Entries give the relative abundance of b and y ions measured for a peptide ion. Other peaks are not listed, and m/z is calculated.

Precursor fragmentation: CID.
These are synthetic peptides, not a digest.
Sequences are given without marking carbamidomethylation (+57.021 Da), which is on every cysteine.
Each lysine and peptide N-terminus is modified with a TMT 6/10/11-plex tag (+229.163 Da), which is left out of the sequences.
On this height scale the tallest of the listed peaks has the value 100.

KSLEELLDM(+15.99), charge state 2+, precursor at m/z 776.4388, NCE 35
[281.080, 1] <y2>
[394.164, 1] <y3>
[458.797, 5] <b4++>
[523.318, 9] <b5++>
[579.860, 28] <b6++>
[587.428, 2] <b1>
[636.291, 17] <y5>
[693.916, 100] <b8++>
[916.587, 2] <b4>
[1045.629, 4] <b5>
[1158.714, 5] <b6>
[1271.797, 4] <b7>

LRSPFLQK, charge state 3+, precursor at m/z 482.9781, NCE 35
[188.642, 4] <y1++>
[250.181, 36] <b2++>
[252.671, 4] <y2++>
[293.697, 22] <b3++>
[309.213, 4] <y3++>
[342.224, 4] <b4++>
[343.254, 10] <b1>
[376.276, 93] <y1>
[415.758, 22] <b5++>
[431.273, 8] <y5++>
[472.300, 20] <b6++>
[474.789, 8] <y6++>
[499.355, 4] <b2>
[504.334, 100] <y2>
[536.329, 23] <b7++>
[552.840, 10] <y7++>
[586.387, 4] <b3>
[617.418, 60] <y3>
[764.487, 7] <y4>
[830.509, 10] <b5>
[861.540, 24] <y5>
[943.593, 7] <b6>
[948.572, 5] <y6>
[1071.651, 5] <b7>

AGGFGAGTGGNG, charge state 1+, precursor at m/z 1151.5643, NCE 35
[358.229, 8] <b2>
[415.250, 17] <b3>
[462.194, 3] <y6>
[533.231, 2] <y7>
[562.319, 47] <b4>
[590.253, 5] <y8>
[619.340, 54] <b5>
[690.377, 70] <b6>
[737.321, 4] <y9>
[747.399, 48] <b7>
[794.343, 2] <y10>
[848.446, 60] <b8>
[851.364, 11] <y11>
[905.468, 40] <b9>
[962.489, 35] <b10>
[1076.532, 100] <b11>

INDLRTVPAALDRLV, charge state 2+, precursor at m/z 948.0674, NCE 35
[343.254, 8] <b1>
[387.271, 33] <y3>
[427.758, 2] <y8++>
[457.297, 9] <b2>
[502.298, 2] <y4>
[521.316, 1] <b7++>
[527.816, 4] <y10++>
[569.843, 1] <b8++>
[572.324, 91] <b3>
[605.867, 3] <y11++>
[615.382, 3] <y5>
[640.880, 5] <b10++>
[662.409, 100] <y12++>
[685.408, 4] <b4>
[686.420, 4] <y6>
[697.422, 3] <b11++>
[719.922, 7] <y13++>
[754.935, 25] <b12++>
[757.457, 3] <y7>
[776.944, 5] <y14++>
[832.986, 52] <b13++>
[841.509, 11] <b5>
[854.509, 28] <y8>
[889.528, 42] <b14++>
[953.578, 5] <y9>
[1041.625, 9] <b7>
[1054.625, 17] <y10>
[1209.715, 3] <b9>
[1210.727, 2] <y11>
[1280.752, 4] <b10>
[1323.811, 35] <y12>
[1393.836, 3] <b11>
[1438.838, 2] <y13>
[1508.863, 52] <b12>
[1552.881, 1] <y14>

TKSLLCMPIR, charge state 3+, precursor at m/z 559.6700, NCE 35
[175.119, 19] <y1>
[288.203, 2] <y2>
[331.218, 13] <b1>
[344.742, 12] <b2++>
[385.256, 10] <y3>
[388.258, 23] <b3++>
[444.800, 54] <b4++>
[501.342, 46] <b5++>
[516.296, 19] <y4>
[581.357, 92] <b6++>
[646.877, 100] <b7++>
[673.896, 10] <y9++>
[676.327, 19] <y5>
[688.476, 4] <b2>
[695.404, 10] <b8++>
[751.946, 54] <b9++>
[775.508, 8] <b3>
[789.411, 23] <y6>
[888.592, 4] <b4>
[902.495, 6] <y7>
[989.527, 6] <y8>
[1001.676, 2] <b5>

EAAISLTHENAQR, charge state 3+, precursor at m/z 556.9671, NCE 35
[175.119, 26] <y1>
[244.632, 7] <y4++>
[303.178, 7] <y2>
[374.215, 11] <y3>
[377.683, 67] <y6++>
[428.207, 33] <y7++>
[430.250, 11] <b2>
[488.258, 52] <y4>
[501.287, 41] <b3>
[526.801, 59] <b8++>
[528.265, 41] <y9++>
[591.322, 52] <b9++>
[614.371, 37] <b4>
[617.300, 100] <y5>
[620.326, 7] <y11++>
[655.844, 15] <y12++>
[683.862, 70] <b11++>
[701.403, 41] <b5>
[747.891, 26] <b12++>
[754.359, 81] <y6>
[814.487, 19] <b6>
[855.407, 33] <y7>
[915.535, 41] <b7>
[968.491, 7] <y8>

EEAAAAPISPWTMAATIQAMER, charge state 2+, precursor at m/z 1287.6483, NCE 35
[359.213, 1] <b1>
[488.255, 20] <b2>
[506.239, 2] <y4>
[559.292, 26] <b3>
[630.330, 43] <b4>
[634.298, 3] <y5>
[701.367, 65] <b5>
[704.839, 1] <y12++>
[747.382, 4] <y6>
[772.404, 83] <b6>
[848.429, 7] <y7>
[869.457, 6] <b7>
[901.950, 3] <y16++>
[919.467, 9] <y8>
[937.469, 2] <y17++>
[982.541, 14] <b8>
[990.504, 9] <y9>
[1008.506, 3] <y19++>
[1044.024, 1] <y20++>
[1069.573, 12] <b9>
[1108.546, 2] <y21++>
[1121.544, 8] <y10>
[1166.625, 2] <b10>
[1222.592, 12] <y11>
[1352.705, 3] <b11>
[1408.671, 4] <y12>
[1453.752, 3] <b12>
[1505.724, 35] <y13>
[1584.793, 3] <b13>
[1592.756, 27] <y14>
[1655.830, 3] <b14>
[1705.840, 4] <y15>
[1726.867, 4] <b15>
[1802.893, 100] <y16>
[1827.915, 2] <b16>
[1873.930, 24] <y17>
[1940.999, 1] <b17>
[1944.967, 11] <y18>

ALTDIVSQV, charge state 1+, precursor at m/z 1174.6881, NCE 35
[414.291, 5] <b2>
[515.339, 7] <b3>
[630.366, 86] <b4>
[743.450, 66] <b5>
[842.518, 100] <b6>
[929.551, 33] <b7>
[1057.609, 43] <b8>

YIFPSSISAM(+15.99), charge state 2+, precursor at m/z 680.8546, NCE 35
[237.090, 11] <y2>
[324.122, 37] <y3>
[437.206, 7] <y4>
[506.318, 22] <b2>
[524.238, 7] <y5>
[653.386, 63] <b3>
[708.323, 37] <y7>
[837.471, 11] <b5>
[855.392, 15] <y8>
[924.503, 15] <b6>
[1037.587, 100] <b7>
[1124.619, 33] <b8>
[1195.656, 59] <b9>

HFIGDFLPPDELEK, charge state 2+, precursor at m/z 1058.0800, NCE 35
[367.229, 11] <b1>
[376.276, 21] <y1>
[505.318, 9] <y2>
[514.298, 23] <b2>
[578.821, 2] <b8++>
[618.402, 18] <y3>
[627.382, 23] <b3>
[658.869, 1] <y9++>
[684.403, 8] <b4>
[684.861, 1] <b10++>
[744.893, 1] <y11++>
[747.445, 57] <y4>
[799.430, 100] <b5>
[801.435, 4] <y12++>
[862.472, 22] <y5>
[870.446, 2] <b13++>
[874.969, 2] <y13++>
[946.498, 75] <b6>
[959.525, 21] <y6>
[1059.583, 7] <b7>
[1156.635, 3] <b8>
[1169.661, 19] <y8>
[1316.730, 54] <y9>
[1368.715, 22] <b10>
[1431.757, 5] <y10>
[1488.778, 22] <y11>
[1497.758, 3] <b11>
[1601.862, 11] <y12>
[1610.842, 1] <b12>
[1739.884, 6] <b13>
[1748.931, 9] <y13>

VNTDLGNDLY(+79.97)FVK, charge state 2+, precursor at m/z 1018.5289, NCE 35
[329.239, 4] <b1>
[376.276, 27] <y1>
[443.282, 3] <b2>
[475.344, 4] <y2>
[544.329, 5] <b3>
[604.302, 2] <y7++>
[622.413, 9] <y3>
[632.812, 1] <y8++>
[659.356, 44] <b4>
[689.354, 2] <y9++>
[746.868, 4] <y10++>
[772.440, 13] <b5>
[797.392, 2] <y11++>
[829.462, 6] <b6>
[854.413, 5] <y12++>
[865.442, 9] <y4>
[943.505, 15] <b7>
[978.526, 100] <y5>
[1058.532, 23] <b8>
[1093.553, 7] <y6>
[1171.616, 6] <b9>
[1207.596, 5] <y7>
[1264.618, 12] <y8>
[1377.702, 30] <y9>
[1414.645, 6] <b10>
[1492.729, 4] <y10>
[1561.714, 4] <b11>
[1593.776, 3] <y11>
[1660.782, 15] <b12>
[1707.819, 4] <y12>